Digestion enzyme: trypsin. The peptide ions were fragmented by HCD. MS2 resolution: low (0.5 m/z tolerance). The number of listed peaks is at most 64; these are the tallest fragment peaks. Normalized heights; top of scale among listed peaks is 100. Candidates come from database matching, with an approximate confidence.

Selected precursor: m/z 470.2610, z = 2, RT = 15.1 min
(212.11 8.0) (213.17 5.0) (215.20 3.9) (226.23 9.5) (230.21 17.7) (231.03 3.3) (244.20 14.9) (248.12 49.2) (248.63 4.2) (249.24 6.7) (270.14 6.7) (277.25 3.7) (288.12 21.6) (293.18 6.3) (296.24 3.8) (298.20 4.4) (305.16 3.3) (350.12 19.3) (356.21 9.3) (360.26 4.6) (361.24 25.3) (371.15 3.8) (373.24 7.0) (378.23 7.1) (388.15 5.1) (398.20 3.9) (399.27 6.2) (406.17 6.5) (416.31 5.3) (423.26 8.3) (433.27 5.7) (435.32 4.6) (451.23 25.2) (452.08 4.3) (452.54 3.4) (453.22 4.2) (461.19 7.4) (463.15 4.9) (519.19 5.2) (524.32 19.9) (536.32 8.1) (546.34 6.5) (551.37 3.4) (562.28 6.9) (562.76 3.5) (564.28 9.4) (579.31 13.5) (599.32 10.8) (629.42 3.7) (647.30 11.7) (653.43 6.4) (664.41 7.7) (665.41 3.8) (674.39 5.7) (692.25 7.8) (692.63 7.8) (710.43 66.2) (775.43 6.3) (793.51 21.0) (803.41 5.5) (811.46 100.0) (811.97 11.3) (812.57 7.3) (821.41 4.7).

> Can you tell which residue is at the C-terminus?
K, that is, lysine.

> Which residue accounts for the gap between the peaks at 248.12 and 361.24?
The difference is 113.12, which corresponds to leucine or isoleucine (L/I), residue mass 113.08.

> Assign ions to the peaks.
| m/z | ion |
|---|---|
| 248.12 | y2 +TK |
| 361.24 | y3 +L |
| 524.32 | y4 +Y |
| 653.43 | y5 +E |
| 710.43 | y6 +G |
| 811.46 | y7 +T |
| 230.21 | b2 +KT |
| 416.31 | b4 +GE |
| 579.31 | b5 +Y |
| 793.51 | b7 +LT |
| 212.11 | b2-H2O |
| 270.14 | b3-NH3 |
| 398.20 | b4-H2O |
| 399.27 | b4-NH3 |
| 562.28 | b5-NH3 |
| 674.39 | b6-H2O |
| 775.43 | b7-H2O |
| 664.41 | a6 |

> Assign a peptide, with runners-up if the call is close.
* KTGEYLTK (prob. 99%)

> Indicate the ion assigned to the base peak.
m/z 811.46 corresponds to y7, i.e. the last 7 residues (TGEYLTK), charge 1+.

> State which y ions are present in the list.
y2, y3, y4, y5, y6 and y7.

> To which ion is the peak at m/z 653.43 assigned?
The signal at m/z 653.43 corresponds to y5, namely the last 5 residues (EYLTK), charge 1+.

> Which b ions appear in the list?
b2, b4, b5 and b7.